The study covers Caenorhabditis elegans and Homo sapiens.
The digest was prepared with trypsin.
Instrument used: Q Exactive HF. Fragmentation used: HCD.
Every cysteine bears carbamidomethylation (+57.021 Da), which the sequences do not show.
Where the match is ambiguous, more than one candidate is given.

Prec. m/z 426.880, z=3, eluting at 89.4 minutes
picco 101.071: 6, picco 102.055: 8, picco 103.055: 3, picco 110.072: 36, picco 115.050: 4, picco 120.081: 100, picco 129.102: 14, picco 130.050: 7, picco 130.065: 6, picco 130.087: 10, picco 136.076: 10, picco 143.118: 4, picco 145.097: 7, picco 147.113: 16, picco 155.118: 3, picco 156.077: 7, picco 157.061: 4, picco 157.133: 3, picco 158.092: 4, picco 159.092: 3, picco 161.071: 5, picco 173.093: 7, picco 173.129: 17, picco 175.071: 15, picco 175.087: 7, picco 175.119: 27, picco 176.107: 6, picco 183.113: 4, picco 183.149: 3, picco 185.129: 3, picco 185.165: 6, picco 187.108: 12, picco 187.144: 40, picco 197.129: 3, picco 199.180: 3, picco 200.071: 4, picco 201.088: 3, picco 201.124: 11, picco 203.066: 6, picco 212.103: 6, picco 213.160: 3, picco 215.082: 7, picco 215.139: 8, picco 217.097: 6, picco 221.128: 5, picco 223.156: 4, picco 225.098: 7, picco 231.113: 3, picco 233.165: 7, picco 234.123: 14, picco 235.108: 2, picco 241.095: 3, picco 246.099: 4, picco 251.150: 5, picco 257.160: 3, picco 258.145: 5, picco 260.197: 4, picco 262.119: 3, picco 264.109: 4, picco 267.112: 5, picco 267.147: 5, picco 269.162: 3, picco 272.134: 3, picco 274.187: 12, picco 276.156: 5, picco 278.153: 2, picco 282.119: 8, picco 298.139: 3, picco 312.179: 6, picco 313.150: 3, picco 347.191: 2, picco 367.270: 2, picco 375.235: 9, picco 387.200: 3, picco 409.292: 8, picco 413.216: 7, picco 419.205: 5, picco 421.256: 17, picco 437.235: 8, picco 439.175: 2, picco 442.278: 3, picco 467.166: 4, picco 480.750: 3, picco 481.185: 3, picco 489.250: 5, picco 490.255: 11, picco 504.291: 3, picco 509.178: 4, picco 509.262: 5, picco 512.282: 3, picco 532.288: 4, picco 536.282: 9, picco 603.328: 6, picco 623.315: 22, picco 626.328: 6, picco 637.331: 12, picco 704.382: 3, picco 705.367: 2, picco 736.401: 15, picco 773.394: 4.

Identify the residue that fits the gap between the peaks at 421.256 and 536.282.
The distance between the peaks is 115.026, which fits the residue mass of aspartate (D), 115.027.

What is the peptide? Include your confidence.
NFGSHLSDFVR
ID confidence: near certain, 99%

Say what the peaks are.
110.07 imm(H); 120.08 imm(F); 158.09 y1-NH3; 175.12 y1; 234.12 a2; 257.16 y2-NH3; 262.12 b2; 264.11 GSH-H2O internal; 274.19 y2; 282.12 GSH internal; 421.26 y3; 437.24 y7(2+); 480.75 y8(2+); 509.26 y9(2+); 536.28 y4; 623.32 y5; 736.40 y6

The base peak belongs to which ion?
The peak at m/z 120.081 belongs to imm(F), i.e. the immonium ion of phenylalanine.

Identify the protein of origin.
Tetraspanin (tsp-9, Q18177, Caenorhabditis elegans), residues 38 to 48.

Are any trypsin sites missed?
The peptide contains none.